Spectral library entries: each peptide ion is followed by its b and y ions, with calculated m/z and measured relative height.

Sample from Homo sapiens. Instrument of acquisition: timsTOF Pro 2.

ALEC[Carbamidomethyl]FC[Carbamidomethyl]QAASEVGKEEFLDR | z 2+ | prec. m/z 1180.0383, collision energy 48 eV
474.202:100.0 (b4)
808.384:22.7 (y6)
1092.568:22.7 (y9)
1308.643:52.3 (y11)
1578.776:25.0 (y14)

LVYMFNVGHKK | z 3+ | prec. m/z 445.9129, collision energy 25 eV
412.267:14.7 (y3)
480.758:30.9 (y8++)
562.289:100.0 (y9++)
568.357:36.8 (y5)
682.399:35.3 (y6)
829.468:66.2 (y7)

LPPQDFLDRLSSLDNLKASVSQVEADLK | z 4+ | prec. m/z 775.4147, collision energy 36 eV
260.197:100.0 (y2)
375.224:54.3 (y3)
436.255:18.6 (b4)
445.235:14.3 (y8++)
446.261:50.0 (y4)
541.785:75.7 (b9++)
575.304:80.0 (y5)
637.851:64.3 (y12++)
674.372:62.8 (y6)
751.415:14.3 (y14++)
856.436:81.4 (b15++)
889.463:64.3 (y8)
952.502:30.0 (y18++)
988.531:21.4 (y9)
1075.563:95.7 (y10)
1146.600:80.0 (y11)
1149.110:97.1 (b21++)
1201.150:60.0 (y22++)
1274.684:44.3 (y23++)
1274.695:88.6 (y12)

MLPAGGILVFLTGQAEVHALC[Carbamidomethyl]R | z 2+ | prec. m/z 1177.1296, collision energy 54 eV
245.132:100.0 (b2)
448.234:55.6 (y3)
470.243:29.3 (b5)
519.271:55.6 (y4)
527.265:33.3 (b6)
640.349:53.5 (b7)
656.330:27.3 (y5)
753.433:26.3 (b8)
755.398:11.1 (y6)
852.501:11.1 (b9)
884.441:11.1 (y7)
955.478:11.1 (y8)
999.570:30.3 (b10)
1112.654:39.4 (b11)
1140.558:13.1 (y10)
1241.606:49.5 (y11)
1354.690:37.4 (y12)
1501.758:11.1 (y13)
1600.826:10.1 (y14)

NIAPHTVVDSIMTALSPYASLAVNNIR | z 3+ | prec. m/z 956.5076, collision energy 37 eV
516.289:45.3 (y4)
533.283:14.7 (b5)
574.309:44.0 (b11++)
609.336:100.0 (y11++)
615.357:38.7 (y5)
652.852:57.3 (y12++)
686.394:96.0 (y6)
690.353:74.7 (b13++)
725.872:16.0 (b14++)
782.414:92.0 (b15++)
825.930:60.0 (b16++)
886.510:92.0 (y8)
957.548:28.0 (y9)
1034.526:48.0 (b10)
1120.611:22.7 (y10)
1127.083:30.7 (b22++)
1147.611:45.3 (b11)
1217.664:66.7 (y11)
1304.696:36.0 (y12)
1417.780:56.0 (y13)
1450.736:26.7 (b14)
1650.852:13.3 (b16)